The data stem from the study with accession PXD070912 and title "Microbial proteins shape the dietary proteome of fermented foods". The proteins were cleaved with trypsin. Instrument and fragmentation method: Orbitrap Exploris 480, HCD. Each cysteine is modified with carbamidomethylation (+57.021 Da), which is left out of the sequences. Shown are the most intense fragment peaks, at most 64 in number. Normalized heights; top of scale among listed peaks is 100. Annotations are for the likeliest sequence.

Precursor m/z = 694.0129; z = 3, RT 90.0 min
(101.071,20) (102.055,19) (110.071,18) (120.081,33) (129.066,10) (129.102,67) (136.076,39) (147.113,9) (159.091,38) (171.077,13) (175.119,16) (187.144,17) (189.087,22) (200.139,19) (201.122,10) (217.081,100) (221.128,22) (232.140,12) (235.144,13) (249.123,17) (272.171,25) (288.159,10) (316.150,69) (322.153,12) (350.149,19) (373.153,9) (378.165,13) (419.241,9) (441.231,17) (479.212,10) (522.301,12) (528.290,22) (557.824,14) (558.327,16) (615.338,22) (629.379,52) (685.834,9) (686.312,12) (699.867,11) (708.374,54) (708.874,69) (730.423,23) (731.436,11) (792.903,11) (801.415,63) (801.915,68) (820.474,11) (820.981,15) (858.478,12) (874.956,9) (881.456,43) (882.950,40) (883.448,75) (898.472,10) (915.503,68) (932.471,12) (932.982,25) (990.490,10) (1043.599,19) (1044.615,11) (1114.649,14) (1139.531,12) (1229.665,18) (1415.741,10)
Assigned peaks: 101.07 (Imm-Q); 120.08 (Imm-F); 136.08 (Imm-Y); 159.09 (Imm-W); 175.12 (y1); 189.09 (a2); 200.14 (int AK); 217.08 (b2); 272.17 (y2); 288.16 (a3); 316.15 (b3); 322.15 (int YW-CO); 350.15 (int YW); 373.15 (int WDA); 378.17 (int DVY); 419.24 (y3); 479.21 (b4); 522.30 (y9++); 557.82 (y10++); 558.33 (y10++ M+1); 615.34 (y11++); 629.38 (y5); 699.87 (y12-NH3++); 708.37 (y12++); 708.87 (y12++ M+1); 730.42 (y6); 792.90 (y13-NH3++); 801.42 (y13++); 801.92 (y13++ M+1); 858.48 (y7); 882.95 (y14++); 883.45 (y14++ M+1); 898.47 (y8-NH3); 915.50 (y8); 932.47 (y15++); 1043.60 (y9); 1114.65 (y10); 1229.67 (y11); 1415.74 (y12)
Proposed sequence: TDVYWWDAKGQTPLFPR (prob. 0.99)
Modified residues: none; Molecular formula: C99H138N24O26; Precursor error: -2.2 ppm; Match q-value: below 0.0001; Neutral mass: 2079.017 Da; Stretches of unproven order: T1-D2, P13-L14